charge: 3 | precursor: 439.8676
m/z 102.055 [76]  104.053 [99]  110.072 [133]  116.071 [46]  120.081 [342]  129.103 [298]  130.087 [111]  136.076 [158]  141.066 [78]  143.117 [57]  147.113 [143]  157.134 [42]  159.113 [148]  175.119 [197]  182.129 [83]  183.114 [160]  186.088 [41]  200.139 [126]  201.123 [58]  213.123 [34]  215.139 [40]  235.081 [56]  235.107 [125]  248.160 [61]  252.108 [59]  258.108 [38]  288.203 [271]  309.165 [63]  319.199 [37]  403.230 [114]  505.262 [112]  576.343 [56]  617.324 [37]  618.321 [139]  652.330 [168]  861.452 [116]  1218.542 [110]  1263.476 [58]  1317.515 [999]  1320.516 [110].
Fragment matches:
Imm-M	104.05
Imm-H	110.07
y1	175.12
y2	288.20
y3	403.23
Sequences that fit:
- M(ox)HWTDDLDIR (moderate)
- NHEEEM(ox)KDLR isolated at M+1 (very low)
The evidence is split between these peptides.
Neutral mass: 1316.581 Da

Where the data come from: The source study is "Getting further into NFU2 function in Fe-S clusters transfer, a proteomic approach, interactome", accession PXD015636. Taxon: Arabidopsis thaliana. Experimental condition: material: aerial tissues of seedlings; time: 2 weeks old; extract: anti-GFP co-immunoprecipitation after formaldehyde crosslinking. Peptides were produced with trypsin as the protease. Analysis was carried out on Q Exactive. Fragments with a clear isotope pattern were recalculated as singly charged ions.